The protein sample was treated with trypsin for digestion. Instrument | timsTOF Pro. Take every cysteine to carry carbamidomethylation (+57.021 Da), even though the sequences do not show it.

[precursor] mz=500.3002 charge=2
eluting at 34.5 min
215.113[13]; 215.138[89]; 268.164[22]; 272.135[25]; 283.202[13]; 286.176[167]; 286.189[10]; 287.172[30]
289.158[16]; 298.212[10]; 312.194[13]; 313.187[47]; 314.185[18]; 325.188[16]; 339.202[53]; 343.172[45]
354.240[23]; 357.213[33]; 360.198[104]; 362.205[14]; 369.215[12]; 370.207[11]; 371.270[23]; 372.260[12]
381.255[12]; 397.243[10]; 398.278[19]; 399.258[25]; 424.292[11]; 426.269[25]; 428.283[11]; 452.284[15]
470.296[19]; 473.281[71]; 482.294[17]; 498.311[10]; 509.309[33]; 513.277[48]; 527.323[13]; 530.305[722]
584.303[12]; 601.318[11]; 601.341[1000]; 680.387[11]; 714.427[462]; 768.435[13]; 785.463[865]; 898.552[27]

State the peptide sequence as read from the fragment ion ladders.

In neutral form, the 2+ precursor at m/z 500.3002 has a mass of 998.586 Da.

y series read C-terminus first; origin at water plus a proton (19.018):
y(n) 289.158: +270.140 = a mass that would fit N + R
y(n) 360.198: +71.040 = A
y(n) 473.281: +113.083 = L/I
y(n) 530.305: +57.024 = G
y(n) 601.341: +71.036 = A
y(n) 714.427: +113.086 = L/I
y(n) 785.463: +71.036 = A
y(n) 898.552: +113.089 = L/I
Whole peptide (MH+) minus the last y ion: 101.04 = T

b series, read from the N-terminus, beginning at a proton (1.007):
b2 215.138: +214.131 = a mass that would fit L/I + T
b3 286.176: +71.038 = A
b4 399.258: +113.082 = L/I
b5 470.296: +71.038 = A
b6 527.323: +57.027 = G

Reading, N- to C-terminus: TLALAGLA[270.140] (unresolved stretches are given as masses). I and L are not distinguished.

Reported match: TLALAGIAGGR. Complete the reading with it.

270.140: GGR, 270.144 by calculation
The peptide's calculated mass is 998.587 Da.

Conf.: very high, 99%
Peak assignments: y2-17 215.113 | b2 215.138 | b3-18 268.164 | y3-17 272.135 | b3 286.176 | y3 289.158 | LAL internal 298.212 | ALAG internal 313.187 | y4-17 343.172 | y4 360.198 | b4 399.258 | b5-18 452.284 | b5 470.296 | y5 473.281 | b6-18 509.309 | y6-17 513.277 | b6 527.323 | y6 530.305 | y7 601.341 | y8 714.427 | y9-17 768.435 | y9 785.463 | y10 898.552